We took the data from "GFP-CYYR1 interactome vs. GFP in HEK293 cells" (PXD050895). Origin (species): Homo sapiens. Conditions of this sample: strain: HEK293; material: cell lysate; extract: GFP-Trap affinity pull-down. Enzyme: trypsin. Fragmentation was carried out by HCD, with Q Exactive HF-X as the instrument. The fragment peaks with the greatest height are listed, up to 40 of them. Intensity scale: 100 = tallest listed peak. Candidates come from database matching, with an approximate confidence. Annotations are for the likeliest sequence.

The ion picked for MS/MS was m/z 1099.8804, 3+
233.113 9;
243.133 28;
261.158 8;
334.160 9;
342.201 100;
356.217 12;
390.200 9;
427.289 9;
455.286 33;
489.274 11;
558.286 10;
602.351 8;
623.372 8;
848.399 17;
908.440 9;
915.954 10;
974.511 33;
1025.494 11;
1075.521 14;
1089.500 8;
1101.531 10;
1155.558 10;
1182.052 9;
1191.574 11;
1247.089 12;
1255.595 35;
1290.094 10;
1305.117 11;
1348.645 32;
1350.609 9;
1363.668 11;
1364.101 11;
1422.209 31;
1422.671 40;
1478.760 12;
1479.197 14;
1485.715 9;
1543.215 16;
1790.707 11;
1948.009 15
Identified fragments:
233.113  y2
334.160  y3
1948.009  y18
974.511  y18++
1255.595  y23++
1305.117  y24++
1348.645  y25++
1543.215  y28++
342.201  b3
455.286  b4
602.351  b5
1350.609  b12
1155.558  b21++
558.286  y5-H2O
1247.089  y23-NH3++
427.289  a4
243.133  int. IE
261.158  int. LF
356.217  int. IEL
390.200  int. ELF
Peptide matches:
1) VIELFSVCTNEDPKDRPSAAHIVEALETDV: 90%
Mods: none
Theoretical neutral mass: 3296.6235 Da
Bond coverage: 10 of 29
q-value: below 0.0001
Protein match: Lymphokine-activated killer T-cell-originated protein kinase (PBK, Q96KB5)
Residues: 293-322
Protein's organism: Homo sapiens
Measured neutral mass: 3296.619 Da